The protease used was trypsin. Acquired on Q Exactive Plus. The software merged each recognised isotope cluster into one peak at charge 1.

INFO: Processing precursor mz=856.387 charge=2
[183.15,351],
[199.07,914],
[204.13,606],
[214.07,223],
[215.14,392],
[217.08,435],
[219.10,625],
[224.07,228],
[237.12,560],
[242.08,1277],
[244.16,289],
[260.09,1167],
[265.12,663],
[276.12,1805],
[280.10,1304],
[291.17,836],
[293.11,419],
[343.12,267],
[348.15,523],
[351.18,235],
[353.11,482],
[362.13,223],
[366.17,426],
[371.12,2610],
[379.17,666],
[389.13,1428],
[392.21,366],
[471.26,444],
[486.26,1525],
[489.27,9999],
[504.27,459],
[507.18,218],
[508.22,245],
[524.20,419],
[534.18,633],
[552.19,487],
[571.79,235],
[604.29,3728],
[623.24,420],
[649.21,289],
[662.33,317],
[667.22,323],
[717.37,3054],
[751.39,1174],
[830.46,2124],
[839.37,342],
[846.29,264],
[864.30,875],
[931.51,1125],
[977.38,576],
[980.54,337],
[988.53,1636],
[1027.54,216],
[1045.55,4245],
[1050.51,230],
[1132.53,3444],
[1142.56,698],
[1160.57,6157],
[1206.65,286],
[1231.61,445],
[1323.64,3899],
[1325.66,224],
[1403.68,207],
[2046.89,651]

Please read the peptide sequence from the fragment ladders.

Neutral mass 1710.759 Da (precursor m/z 856.387, 2+).

y series, reading in from the C-terminus, initial value water plus a proton (19.018):
y2 204.13: +185.11 = possibly G + K
y3 291.17: +87.04 = S
y4 392.21: +101.04 = T
y5 489.27: +97.06 = P
y6 604.29: +115.02 = D
y7 717.37: +113.08 = L/I
y8 830.46: +113.09 = L/I
y9 931.51: +101.05 = T
y10 988.53: +57.02 = G
y11 1045.55: +57.02 = G
y12 1160.57: +115.02 = a gap consistent with D
y13 1323.64: +163.07 = Y
Gap between the last y ion and the whole peptide (MH+): 388.13 = residues left unassigned

Stepping through the b ions from the N-terminus, beginning from a proton (1.007):
b(n) 260.09: +259.08 = possibly C(+57.02) + V, or M + Q
b(n) 389.13: +129.04 = E
b(n) 552.19: +163.06 = Y
b(n) 667.22: +115.03 = a gap consistent with D

Putting the steps together: <259.08>EY<115.03>GGTLLDPTS<185.11>. This is not a full sequence. Each L may be isoleucine.

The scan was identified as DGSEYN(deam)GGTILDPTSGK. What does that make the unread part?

259.08 Da is DGS, whose residues add up to 259.080.
115.03 Da is N(deam), whose residues add up to 115.027.
185.11 Da is GK, whose residues add up to 185.116.
Peptide mass: 1710.758 Da (calculated).

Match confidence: high
Matched peaks:
204.13: y2
291.17: y3
392.21: y4
489.27: y5
604.29: y6
717.37: y7
830.46: y8
931.51: y9
988.53: y10
1045.55: y11
1160.57: y12
1323.64: y13
662.33: y13^2
260.09: b3
389.13: b4
552.19: b5
667.22: b6
471.26: y5-18
486.26: y10-17^2
1027.54: y11-18
1142.56: y12-18
571.79: y12-18^2
242.08: b3-18
371.12: b4-18
534.18: b5-18
649.21: b6-18
864.30: b9-18
977.38: b10-18
524.20: a5
199.07: int(SE-18)
215.14: int(TI)
217.08: int(SE)
265.12: int(EY-28)
293.11: int(EY)